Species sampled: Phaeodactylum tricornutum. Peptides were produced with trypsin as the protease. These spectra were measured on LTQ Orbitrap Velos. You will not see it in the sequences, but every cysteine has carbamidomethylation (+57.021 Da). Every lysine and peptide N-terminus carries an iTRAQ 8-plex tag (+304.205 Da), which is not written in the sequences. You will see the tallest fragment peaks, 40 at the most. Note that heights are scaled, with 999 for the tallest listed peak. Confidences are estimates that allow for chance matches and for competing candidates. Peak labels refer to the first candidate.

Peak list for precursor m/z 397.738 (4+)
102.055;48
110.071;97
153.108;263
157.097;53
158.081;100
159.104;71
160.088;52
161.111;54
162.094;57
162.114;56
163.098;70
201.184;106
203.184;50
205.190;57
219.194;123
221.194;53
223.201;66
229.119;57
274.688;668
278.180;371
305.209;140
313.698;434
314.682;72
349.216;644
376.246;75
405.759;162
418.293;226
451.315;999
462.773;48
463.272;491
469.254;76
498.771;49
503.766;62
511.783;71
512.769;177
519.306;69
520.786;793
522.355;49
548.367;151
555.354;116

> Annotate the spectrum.
451.315 (y1), 548.367 (y2), 274.688 (y2^2), 418.293 (b1), 555.354 (b2), 278.180 (b2^2), 313.698 (b3^2), 349.216 (b4^2), 405.759 (b5^2), 463.272 (b6^2), 520.786 (b7^2), 511.783 (b7-18^2), 229.119 (int LD), 110.071 (immonium H), 305.209 (tag ion)

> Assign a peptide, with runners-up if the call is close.
LHAALDDPK
Match confidence: 99%
Not ruled out: none

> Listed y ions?
y1 and y2.

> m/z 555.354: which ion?
The peak at m/z 555.354 is b2: the first 2 residues (LH), charge 1+.

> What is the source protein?
Uncharacterized protein (PHATRDRAFT_20773, B7G130), residues 149 to 157.

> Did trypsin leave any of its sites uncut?
No site was missed.